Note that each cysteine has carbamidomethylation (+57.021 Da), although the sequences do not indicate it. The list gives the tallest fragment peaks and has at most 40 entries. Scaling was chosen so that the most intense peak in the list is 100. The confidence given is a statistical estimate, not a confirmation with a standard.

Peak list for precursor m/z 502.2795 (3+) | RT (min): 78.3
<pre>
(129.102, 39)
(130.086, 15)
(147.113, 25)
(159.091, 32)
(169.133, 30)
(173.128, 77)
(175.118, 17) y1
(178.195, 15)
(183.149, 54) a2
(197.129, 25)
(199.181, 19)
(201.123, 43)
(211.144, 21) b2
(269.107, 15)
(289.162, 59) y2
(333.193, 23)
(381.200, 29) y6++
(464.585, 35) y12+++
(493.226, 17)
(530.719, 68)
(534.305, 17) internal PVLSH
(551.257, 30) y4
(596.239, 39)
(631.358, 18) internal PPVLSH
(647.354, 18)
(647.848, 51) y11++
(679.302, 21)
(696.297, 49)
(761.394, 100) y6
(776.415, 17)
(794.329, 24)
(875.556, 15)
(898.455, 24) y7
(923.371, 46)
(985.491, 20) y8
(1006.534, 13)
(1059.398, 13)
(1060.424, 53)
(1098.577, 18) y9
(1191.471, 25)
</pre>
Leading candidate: LPPVLSHPIFDNR (near certain, 99%)
Mods: none
Elemental formula: C70H109N19O18
Calculated monoisotopic mass: 1503.8198 Da
Mass error: -2.1 ppm
Explained intensity: 39%
Backbone bonds with an ion: 9 of 12
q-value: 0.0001
Protein: Transcription factor p65 (RELA, Q04206)
Taxon: Homo sapiens
Order not fixed by the main ion series: P3-V4, P8-I9, F10-D11
Probably co-isolated: ISIMHEDWCWK, 3+, precursor 502.23. Ions: 147.113 [y1], 201.123 [b2], 333.193 [y2], 493.226 [y3], 679.302 [y4], 794.329 [y5], 923.371 [y6], 1060.424 [y7], 1191.471 [y8]

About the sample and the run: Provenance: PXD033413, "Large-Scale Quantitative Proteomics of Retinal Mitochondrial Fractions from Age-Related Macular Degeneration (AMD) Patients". Sample organism: Homo sapiens. Experimental condition: material: retinal pigment epithelium, organelle-enriched fraction; clinical group: no AMD (Minnesota Grading System stage 1). The peptides result from digestion with trypsin. Measured on Orbitrap Fusion Lumos.